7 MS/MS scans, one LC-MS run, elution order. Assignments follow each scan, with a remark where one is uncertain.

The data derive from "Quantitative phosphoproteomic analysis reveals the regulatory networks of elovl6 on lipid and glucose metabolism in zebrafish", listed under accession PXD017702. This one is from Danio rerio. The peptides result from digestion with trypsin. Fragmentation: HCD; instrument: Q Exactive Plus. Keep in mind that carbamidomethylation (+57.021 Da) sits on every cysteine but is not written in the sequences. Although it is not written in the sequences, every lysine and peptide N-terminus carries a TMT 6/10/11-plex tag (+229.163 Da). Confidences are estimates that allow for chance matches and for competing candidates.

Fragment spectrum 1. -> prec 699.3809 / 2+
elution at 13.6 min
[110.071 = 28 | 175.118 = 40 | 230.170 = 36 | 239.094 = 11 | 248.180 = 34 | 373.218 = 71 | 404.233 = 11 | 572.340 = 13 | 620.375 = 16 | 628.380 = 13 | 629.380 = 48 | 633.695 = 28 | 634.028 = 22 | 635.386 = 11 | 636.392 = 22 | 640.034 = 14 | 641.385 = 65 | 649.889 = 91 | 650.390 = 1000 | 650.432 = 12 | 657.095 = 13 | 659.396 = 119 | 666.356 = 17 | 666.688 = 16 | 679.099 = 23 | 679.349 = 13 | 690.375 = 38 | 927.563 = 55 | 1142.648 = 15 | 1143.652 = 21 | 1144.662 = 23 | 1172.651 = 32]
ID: SSPKS[Phospho]PTR
Probability: 90%
Monoisotopic mass: 1396.7481 Da; Backbone bonds with an ion: 3 of 7; From protein: Transcription factor IIIB 90 kDa subunit (brf1a, Q802Z8)
Fragment annotation:
175.118: y(1)
230.170: whole tag
373.218: y(3)
404.233: b(2)
650.390: parent-H3PO4(2+)
690.375: parent-H2O(2+)
927.563: b(5)-H3PO4

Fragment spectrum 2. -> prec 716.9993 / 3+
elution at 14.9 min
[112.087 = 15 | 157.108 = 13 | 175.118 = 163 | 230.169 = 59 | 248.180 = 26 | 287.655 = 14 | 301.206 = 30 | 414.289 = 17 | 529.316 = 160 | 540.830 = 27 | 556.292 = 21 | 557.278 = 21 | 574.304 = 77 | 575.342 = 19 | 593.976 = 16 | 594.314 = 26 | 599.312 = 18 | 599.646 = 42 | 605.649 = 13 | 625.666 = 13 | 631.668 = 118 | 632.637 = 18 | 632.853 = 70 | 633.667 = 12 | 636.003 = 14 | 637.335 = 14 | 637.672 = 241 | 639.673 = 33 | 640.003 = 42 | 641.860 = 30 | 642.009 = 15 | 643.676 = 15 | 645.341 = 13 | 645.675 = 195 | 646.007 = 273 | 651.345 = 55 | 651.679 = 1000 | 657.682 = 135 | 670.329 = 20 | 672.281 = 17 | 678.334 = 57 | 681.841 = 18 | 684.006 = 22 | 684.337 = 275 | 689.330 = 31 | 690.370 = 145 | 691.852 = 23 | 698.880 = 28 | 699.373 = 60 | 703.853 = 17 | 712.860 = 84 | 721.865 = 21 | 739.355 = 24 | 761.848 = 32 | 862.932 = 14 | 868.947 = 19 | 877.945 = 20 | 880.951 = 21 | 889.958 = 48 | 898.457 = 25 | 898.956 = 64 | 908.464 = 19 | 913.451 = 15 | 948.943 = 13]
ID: ALDGHKS[Phospho]DDSS[Phospho]SRR
Probability: 40%
Lower-ranked matches: ALDGHKS[Phospho]DDSSS[Phospho]RR - 35%; ALDGHKS[Phospho]DDS[Phospho]SSRR - 20%
These differ only in where the modification sits.
From protein: Rho GTPase-activating protein 21 isoform X1 (arhgap21b, F1QST2)
Fragment annotation, assuming the first:
112.087: Imm-R-NH3
157.108: y(1)-H2O
175.118: y(1)
230.169: whole tag
287.655: y(5)-H3PO4(2+)
301.206: b(1)
414.289: b(2)
529.316: b(3)
540.830: b(6)(2+)
574.304: y(5)-H3PO4
575.342: b(7)-H3PO4(2+)
632.853: b(8)-H3PO4(2+)
672.281: y(5)
681.841: b(8)(2+)
684.337: parent-H3PO4(3+)
689.330: y(6)-H3PO4
690.370: b(9)-H3PO4(2+)
739.355: b(9)(2+)
761.848: y(11)-H3PO4(2+)

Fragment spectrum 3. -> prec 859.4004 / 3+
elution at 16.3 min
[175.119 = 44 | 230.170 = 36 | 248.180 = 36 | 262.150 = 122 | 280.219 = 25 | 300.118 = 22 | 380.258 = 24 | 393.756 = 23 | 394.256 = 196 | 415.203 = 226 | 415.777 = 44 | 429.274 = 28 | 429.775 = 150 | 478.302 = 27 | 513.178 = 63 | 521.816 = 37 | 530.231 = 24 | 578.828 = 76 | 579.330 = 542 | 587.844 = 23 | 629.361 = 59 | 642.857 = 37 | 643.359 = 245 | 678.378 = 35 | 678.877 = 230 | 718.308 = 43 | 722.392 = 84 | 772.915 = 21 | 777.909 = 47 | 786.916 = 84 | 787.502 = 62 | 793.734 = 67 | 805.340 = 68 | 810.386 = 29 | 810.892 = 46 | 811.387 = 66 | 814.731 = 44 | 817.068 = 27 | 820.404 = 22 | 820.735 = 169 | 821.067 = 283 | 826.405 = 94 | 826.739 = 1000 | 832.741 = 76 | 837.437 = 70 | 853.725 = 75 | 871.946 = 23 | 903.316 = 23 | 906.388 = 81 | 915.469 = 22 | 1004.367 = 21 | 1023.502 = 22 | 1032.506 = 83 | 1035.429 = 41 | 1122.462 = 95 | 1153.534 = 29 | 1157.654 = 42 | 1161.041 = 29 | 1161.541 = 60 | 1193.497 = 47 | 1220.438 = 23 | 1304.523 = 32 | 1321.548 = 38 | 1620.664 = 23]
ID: KAEAPSDQASETSSTDGNS[Phospho]R
Probability: 99%
Monoisotopic mass: 2575.1805 Da; Backbone bonds with an ion: 12 of 19; From protein: General transcription factor IIH subunit 1 (gtf2h1, Q66I03)
Fragment annotation:
175.119: y(1)
230.170: whole tag
300.118: internal PSD
394.256: b(3)(2+)
415.203: y(4)-H3PO4
429.775: b(4)(2+)
478.302: b(5)(2+)
513.178: y(4)
521.816: b(6)(2+)
530.231: y(5)-H3PO4
579.330: b(7)(2+)
643.359: b(8)(2+)
678.877: b(9)(2+)
718.308: y(7)-H3PO4
722.392: b(10)(2+)
777.909: b(11)-H2O(2+)
786.916: b(11)(2+)
787.502: b(3)
805.340: y(8)-H3PO4
826.739: parent-H3PO4(3+)
837.437: b(12)(2+)
853.725: parent-NH3(3+)
871.946: b(13)-H2O(2+)
903.316: y(8)
906.388: y(9)-H3PO4
915.469: b(14)-H2O(2+)
1004.367: y(9)
1023.502: b(16)-H2O(2+)
1032.506: b(16)(2+)
1035.429: y(10)-H3PO4
1122.462: y(11)-H3PO4
1157.654: b(7)
1193.497: y(12)-H3PO4
1220.438: y(11)
1321.548: y(13)-H3PO4
1620.664: y(16)-H3PO4

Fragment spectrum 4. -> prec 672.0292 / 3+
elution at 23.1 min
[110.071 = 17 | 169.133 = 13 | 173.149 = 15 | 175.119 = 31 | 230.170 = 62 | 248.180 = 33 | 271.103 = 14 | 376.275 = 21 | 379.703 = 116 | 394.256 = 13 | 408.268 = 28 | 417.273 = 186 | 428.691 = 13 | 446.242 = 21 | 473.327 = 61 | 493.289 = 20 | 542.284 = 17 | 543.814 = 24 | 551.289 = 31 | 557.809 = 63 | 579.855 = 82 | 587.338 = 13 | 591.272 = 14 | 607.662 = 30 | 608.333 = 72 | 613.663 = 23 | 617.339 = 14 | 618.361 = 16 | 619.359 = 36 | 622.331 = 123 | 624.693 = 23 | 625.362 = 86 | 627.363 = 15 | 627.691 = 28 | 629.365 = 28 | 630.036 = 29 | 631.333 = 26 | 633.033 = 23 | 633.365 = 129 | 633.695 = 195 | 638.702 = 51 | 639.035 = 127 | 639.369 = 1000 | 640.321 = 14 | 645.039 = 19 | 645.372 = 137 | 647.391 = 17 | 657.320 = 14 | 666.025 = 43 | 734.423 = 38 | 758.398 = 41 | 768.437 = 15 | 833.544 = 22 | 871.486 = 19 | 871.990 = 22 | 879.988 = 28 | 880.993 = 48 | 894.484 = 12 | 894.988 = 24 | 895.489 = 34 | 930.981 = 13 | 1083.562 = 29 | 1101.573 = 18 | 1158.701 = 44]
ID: TDRSS[Phospho]PIDLSTKR
Probability: 80%
Lower-ranked matches: TDRS[Phospho]SPIDLSTKR - 10%
These differ only in where the modification sits.
From protein: E3 SUMO-protein ligase RanBP2 isoform X1 (ranbp2, A0AC58GFB4)
Fragment annotation, assuming the first:
175.119: y(1)
230.170: whole tag
379.703: b(5)-H3PO4(2+)
408.268: y(5)-H2O(2+)
417.273: y(5)(2+)
428.691: b(5)(2+)
446.242: b(2)
542.284: b(8)-H3PO4(2+)
579.855: y(8)(2+)
591.272: b(8)(2+)
639.369: parent-H3PO4(3+)
666.025: parent-H2O(3+)
758.398: b(5)-H3PO4
833.544: y(5)
871.486: b(12)-H3PO4(2+)
871.990: b(12)-H3PO4(2+) isotope
1083.562: b(8)-H3PO4
1158.701: y(8)

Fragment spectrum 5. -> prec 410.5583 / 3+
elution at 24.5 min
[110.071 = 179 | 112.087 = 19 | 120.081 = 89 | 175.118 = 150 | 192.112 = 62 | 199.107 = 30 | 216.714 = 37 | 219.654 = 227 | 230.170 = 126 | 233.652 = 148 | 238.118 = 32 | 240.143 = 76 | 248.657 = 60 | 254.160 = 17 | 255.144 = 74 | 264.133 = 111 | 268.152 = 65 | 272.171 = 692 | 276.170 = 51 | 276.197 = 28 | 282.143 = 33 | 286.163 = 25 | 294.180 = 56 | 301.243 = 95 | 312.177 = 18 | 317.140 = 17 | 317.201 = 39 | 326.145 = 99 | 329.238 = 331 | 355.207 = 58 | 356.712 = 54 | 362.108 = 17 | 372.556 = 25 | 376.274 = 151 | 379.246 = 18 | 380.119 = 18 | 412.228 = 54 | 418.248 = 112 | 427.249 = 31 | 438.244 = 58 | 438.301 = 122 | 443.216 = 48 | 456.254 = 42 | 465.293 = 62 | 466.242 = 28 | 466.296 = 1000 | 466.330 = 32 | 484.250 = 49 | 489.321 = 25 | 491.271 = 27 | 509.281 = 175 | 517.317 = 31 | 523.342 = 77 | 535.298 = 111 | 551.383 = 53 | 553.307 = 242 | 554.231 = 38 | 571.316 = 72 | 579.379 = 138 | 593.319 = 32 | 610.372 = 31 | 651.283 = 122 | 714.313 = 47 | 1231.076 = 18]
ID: VHIPTT[Phospho]PR
Probability: 98%
Monoisotopic mass: 1228.6532 Da; Backbone bonds with an ion: 6 of 7; From protein: Pleckstrin homology domain-containing family A member 6 isoform X1 (plekha6, A0AC58GSS8)
Fragment annotation:
110.071: Imm-H
112.087: Imm-R-NH3
175.118: y(1)
199.107: internal PT
230.170: whole tag
233.652: b(2)(2+)
254.160: y(2)-H2O
255.144: y(2)-NH3
272.171: y(2)
301.243: a(1)
317.140: y(5)-H2O(2+)
326.145: y(5)(2+)
329.238: b(1)
355.207: y(3)-H3PO4
362.108: internal PTT[Phospho]-H2O
380.119: internal PTT[Phospho]
438.301: a(2)
456.254: y(4)-H3PO4
466.296: b(2)
551.383: a(3)
553.307: y(5)-H3PO4
554.231: y(4)
579.379: b(3)
651.283: y(5)

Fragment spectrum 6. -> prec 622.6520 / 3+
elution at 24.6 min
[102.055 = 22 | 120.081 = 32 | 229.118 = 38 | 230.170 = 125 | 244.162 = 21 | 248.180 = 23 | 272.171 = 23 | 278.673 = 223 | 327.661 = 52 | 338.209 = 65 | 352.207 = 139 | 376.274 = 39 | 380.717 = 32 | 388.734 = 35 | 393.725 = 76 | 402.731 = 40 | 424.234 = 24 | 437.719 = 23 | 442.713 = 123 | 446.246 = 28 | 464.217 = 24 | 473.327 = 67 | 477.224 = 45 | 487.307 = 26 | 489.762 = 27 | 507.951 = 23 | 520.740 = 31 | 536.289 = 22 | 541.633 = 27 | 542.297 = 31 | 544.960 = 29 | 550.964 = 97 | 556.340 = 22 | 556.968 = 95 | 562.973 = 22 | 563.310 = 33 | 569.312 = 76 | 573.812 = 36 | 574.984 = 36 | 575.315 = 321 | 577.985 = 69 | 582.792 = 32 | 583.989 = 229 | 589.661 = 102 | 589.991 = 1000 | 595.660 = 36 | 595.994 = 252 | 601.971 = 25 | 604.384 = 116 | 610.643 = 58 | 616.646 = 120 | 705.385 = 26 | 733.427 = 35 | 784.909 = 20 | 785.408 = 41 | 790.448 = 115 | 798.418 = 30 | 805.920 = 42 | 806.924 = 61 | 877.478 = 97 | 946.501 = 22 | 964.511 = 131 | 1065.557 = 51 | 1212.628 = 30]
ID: RTS[Phospho]FTSSGEKEV
Probability: 95%
Monoisotopic mass: 1864.9338 Da; Backbone bonds with an ion: 8 of 11; From protein: Actin-associated protein FAM107A (si:ch211-236d3.4, A0A8M3AXE0)
Fragment annotation:
102.055: Imm-E
120.081: Imm-F
229.118: y(2)-H2O
230.170: whole tag
244.162: b(2)(2+)
278.673: b(3)-H3PO4(2+)
327.661: b(3)(2+)
352.207: b(4)-H3PO4(2+)
402.731: b(5)-H3PO4(2+)
442.713: b(5)-H2O(2+)
446.246: b(6)-H3PO4(2+)
487.307: internal EK
489.762: b(7)-H3PO4(2+)
556.340: b(3)-H3PO4
582.792: b(9)-H3PO4(2+)
589.991: parent-H3PO4(3+)
604.384: y(3)
616.646: parent-H2O(3+)
733.427: y(4)
790.448: y(5)
877.478: y(6)
946.501: y(7)-H2O
964.511: y(7)
1065.557: y(8)
1212.628: y(9)

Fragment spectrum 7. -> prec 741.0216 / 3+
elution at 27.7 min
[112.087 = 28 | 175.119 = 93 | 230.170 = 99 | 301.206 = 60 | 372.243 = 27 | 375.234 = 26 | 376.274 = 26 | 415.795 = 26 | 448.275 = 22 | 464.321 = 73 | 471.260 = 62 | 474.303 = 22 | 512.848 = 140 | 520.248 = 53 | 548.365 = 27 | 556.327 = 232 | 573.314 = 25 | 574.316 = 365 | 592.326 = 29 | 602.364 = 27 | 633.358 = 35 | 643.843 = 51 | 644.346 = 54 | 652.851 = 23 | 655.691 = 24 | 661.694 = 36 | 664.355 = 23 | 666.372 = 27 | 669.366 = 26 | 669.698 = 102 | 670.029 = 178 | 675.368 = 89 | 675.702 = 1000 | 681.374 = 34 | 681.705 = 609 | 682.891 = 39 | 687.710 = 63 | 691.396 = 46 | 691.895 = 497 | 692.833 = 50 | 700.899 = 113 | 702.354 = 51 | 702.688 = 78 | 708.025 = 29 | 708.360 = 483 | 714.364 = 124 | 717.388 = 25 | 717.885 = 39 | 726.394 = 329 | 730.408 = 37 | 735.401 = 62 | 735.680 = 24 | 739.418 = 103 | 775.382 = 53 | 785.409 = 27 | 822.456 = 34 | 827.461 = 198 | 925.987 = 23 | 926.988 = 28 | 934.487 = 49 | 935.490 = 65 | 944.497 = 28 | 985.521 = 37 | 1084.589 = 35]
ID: AFGS[Phospho]PNRVYT[Phospho]HQVVTR
Probability: 99%
Monoisotopic mass: 2220.0445 Da; Backbone bonds with an ion: 9 of 15; From protein: Cyclin-dependent kinase 7 (cdk7, Q2V6H0)
Fragment annotation:
112.087: Imm-R-NH3
175.119: y(1)
230.170: whole tag
301.206: b(1)
375.234: y(3)
448.275: b(2)
471.260: b(7)-H3PO4(2+)
474.303: y(4)
520.248: b(7)(2+)
574.316: b(4)-H3PO4
602.364: y(5)
692.833: b(10)-H3PO4(2+)
708.360: parent-H3PO4(3+)
726.394: y(12)-H3PO4(2+)
739.418: y(6)
775.382: y(12)(2+)
785.409: b(6)-H3PO4
822.456: y(7)-H3PO4
985.521: y(8)-H3PO4
1084.589: y(9)-H3PO4